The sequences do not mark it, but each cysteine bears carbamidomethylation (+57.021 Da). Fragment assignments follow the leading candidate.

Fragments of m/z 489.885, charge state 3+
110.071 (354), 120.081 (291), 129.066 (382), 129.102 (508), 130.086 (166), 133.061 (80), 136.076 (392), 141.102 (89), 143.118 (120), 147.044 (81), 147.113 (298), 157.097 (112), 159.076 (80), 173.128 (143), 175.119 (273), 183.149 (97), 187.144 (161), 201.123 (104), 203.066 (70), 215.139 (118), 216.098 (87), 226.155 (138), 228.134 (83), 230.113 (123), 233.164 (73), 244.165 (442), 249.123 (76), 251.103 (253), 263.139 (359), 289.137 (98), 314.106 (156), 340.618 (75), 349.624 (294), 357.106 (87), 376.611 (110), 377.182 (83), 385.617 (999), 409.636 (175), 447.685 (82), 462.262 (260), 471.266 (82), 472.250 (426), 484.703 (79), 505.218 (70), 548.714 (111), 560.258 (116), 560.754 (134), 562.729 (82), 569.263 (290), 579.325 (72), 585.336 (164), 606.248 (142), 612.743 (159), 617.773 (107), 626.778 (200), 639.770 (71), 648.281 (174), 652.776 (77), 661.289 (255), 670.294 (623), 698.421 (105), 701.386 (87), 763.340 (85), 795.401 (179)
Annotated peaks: b2 = 129.066; y1-H2O = 129.102; y1-NH3 = 130.086; y1 = 147.113; b3 = 216.098; y2-H2O = 226.155; IGG internal = 228.134; y2 = 244.165; y5 = 472.250; y11-H2O^2 = 560.258; y11-NH3^2 = 560.754; y11^2 = 569.263; y6 = 585.336; y12-H2O^2 = 617.773; y12^2 = 626.778; y13-H2O^2 = 661.289; y13^2 = 670.294; y7 = 698.421
Call: GASDANTDLIGGNPK with a calcium ion in place of two protons (+37.947 Da) (unlocalised) (confidence 0.90)
Organism: Bos taurus
Observed mass: 1466.633 Da

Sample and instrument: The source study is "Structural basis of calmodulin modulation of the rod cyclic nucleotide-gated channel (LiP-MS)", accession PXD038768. Source species: Bos taurus. Experimental condition: material: rod outer segment membranes. For digestion, trypsin was used. Note that the data were acquired on Orbitrap Exploris 480 with HCD fragmentation.